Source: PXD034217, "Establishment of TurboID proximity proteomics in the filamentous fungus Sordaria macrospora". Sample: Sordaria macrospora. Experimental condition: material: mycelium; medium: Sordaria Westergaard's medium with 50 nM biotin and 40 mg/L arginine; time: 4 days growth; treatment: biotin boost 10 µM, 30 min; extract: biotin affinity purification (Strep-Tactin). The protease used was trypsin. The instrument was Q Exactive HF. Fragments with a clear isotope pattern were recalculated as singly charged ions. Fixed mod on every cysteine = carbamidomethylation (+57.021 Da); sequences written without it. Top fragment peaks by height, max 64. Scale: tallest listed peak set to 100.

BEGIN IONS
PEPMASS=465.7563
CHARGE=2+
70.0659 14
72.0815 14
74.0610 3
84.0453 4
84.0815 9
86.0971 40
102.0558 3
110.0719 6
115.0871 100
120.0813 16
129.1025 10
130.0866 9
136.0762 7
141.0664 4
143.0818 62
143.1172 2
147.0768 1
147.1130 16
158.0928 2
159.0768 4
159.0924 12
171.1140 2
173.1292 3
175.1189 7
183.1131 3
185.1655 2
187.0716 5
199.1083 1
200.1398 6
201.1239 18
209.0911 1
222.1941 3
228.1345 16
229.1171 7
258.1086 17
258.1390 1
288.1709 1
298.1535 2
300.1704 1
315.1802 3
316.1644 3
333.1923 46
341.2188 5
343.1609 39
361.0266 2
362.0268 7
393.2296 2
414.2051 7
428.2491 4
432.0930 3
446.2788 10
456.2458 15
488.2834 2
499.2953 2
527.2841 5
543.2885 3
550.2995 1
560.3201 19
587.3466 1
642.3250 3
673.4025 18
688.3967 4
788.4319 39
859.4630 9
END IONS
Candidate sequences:
* AADINLWK - 99%
Mods: none | Elemental formula: C43H67N11O12 | Calculated mass: 929.4971 Da | Bond coverage: 7 of 7 | Organism: Sordaria macrospora | Neutral mass: 929.498 Da | Stretches of unproven order: none
Identified fragments: y1 = 147.11; y2 = 333.19; y3 = 446.28; y4 = 560.32; y5 = 673.40; y6 = 788.43; y7 = 859.46; b2 = 143.08; b3 = 258.11; y1-18 = 129.10; y1-17 = 130.09; y2-18 = 315.18; y2-17 = 316.16; y4-17 = 543.29; a2 = 115.09; internal AD-28 = 159.08; internal AD = 187.07; internal IN-28 = 200.14; internal DI-28 = 201.12; internal IN = 228.13; internal DI = 229.12; internal LW = 300.17; internal INL = 341.22; internal DIN = 343.16; internal DINL = 456.25; imm K-17 = 84.08; imm L/I = 86.10; imm W = 159.09